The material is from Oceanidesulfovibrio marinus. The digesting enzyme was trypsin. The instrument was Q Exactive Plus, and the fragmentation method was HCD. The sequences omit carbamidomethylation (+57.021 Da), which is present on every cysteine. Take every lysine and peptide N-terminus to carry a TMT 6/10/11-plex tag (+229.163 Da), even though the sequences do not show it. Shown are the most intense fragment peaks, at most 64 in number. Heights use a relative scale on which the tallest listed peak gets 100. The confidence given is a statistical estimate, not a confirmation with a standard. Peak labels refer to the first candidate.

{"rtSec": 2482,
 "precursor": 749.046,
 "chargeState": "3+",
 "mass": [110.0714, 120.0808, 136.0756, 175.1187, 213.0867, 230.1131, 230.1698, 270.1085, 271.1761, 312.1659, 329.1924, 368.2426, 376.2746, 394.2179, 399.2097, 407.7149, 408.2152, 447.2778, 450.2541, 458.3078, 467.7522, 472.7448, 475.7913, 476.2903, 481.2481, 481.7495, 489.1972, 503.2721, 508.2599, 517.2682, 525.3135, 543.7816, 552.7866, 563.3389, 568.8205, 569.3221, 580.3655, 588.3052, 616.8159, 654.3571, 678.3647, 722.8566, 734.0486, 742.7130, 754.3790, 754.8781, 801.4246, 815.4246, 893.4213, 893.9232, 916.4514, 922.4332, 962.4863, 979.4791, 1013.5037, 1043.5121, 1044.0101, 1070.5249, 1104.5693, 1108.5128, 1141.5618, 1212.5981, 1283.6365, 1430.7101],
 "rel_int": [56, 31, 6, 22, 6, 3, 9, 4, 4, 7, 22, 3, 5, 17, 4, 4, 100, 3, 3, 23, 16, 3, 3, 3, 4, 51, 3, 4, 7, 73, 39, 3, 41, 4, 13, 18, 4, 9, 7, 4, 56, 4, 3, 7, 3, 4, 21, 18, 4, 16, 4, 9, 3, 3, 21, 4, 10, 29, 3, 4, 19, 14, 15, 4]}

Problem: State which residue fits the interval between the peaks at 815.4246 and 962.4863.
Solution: The residue matching the gap of 147.0617 is phenylalanine (F), residue mass 147.0684.

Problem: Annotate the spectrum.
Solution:
175.12,y1
329.19,y3
525.31,y5
654.36,y6
801.42,y7
916.45,y8
1013.50,y9
1070.52,y10
1141.56,y11
1212.60,y12
1283.64,y13
1430.71,y14
450.25,b2
563.34,b3
678.36,b4
815.42,b5
408.22,b5^2
962.49,b6
481.75,b6^2
517.27,b7^2
1104.57,b8
552.79,b8^2
588.31,b9^2
616.82,b10^2
722.86,b12^2
312.17,y3-17
399.21,b5-18^2
472.74,b6-18^2
508.26,b7-18^2
543.78,b8-18^2
213.09,int(PD)
270.11,int(GPD)
489.20,int(PDFE)
110.07,imm. H
120.08,imm. F
136.08,imm. Y
230.17,cleaved tag

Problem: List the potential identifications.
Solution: GYLDHFAAAGPDFEPVPGR
Estimated probability: 99%

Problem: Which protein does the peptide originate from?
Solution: Amino acid dehydrogenase (E8L03_17190, A0ABX6NIS7), residues 321 to 339.

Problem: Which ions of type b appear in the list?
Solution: b2, b3, b4, b5, b6, b7, b8, b9, b10 and b12.